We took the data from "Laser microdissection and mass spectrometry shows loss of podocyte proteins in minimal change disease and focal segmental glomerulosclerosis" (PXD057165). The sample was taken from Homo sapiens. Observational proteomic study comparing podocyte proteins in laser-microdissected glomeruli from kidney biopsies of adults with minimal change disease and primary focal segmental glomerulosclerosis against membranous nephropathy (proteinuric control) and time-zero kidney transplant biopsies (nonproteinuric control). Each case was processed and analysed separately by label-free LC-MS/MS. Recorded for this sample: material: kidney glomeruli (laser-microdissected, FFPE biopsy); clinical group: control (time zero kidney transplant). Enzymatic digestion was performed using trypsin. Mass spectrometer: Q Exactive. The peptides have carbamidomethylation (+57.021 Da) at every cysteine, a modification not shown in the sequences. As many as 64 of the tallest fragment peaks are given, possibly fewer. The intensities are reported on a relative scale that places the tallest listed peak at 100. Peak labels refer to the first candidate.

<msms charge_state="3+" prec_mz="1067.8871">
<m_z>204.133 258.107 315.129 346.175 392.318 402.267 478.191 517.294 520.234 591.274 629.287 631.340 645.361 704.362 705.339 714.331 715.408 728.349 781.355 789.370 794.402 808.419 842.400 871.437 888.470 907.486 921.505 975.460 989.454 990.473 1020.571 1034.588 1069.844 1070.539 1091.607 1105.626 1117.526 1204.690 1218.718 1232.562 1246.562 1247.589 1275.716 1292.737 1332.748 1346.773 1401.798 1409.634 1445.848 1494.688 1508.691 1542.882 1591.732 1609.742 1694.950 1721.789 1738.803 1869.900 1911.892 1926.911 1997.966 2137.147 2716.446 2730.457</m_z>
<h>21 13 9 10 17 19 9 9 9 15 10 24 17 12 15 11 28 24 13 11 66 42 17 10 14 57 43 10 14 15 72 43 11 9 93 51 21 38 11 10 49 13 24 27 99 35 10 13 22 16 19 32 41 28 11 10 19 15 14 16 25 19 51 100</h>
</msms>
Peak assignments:
204.133 y2
258.107 int(QE)
315.129 int(NEA)
478.191 int(YNEA)
517.294 y5
629.287 b5
631.340 y6
728.349 b6
794.402 y7
842.400 b7
907.486 y8
989.454 b8
990.473 b17-H2O^2
1020.571 y9
1091.607 y10
1117.526 b9
1204.690 y11
1246.562 b10
1275.716 y12
1332.748 y13
1409.634 b11
1445.848 y14
1508.691 b12
1591.732 b13-H2O
1609.742 b13
1738.803 b14-H2O
1869.900 b15
1926.911 b16
1997.966 b17
Match: NK(me)DQEVNFQEYVTFLGALALIYNEALKG
Certainty: 0.65
Could also be: NKDQE(me)VNFQEYVTFLGALALIYNEALKG, probability 0.15; NKD(me)QEVNFQEYVTFLGALALIYNEALKG, probability 0.10
Too few site-determining ions to place the modification firmly.
Source protein: Protein S100-A6 (S100A6, P06703) | Organism: Homo sapiens | Precursor neutral mass: 3200.639 Da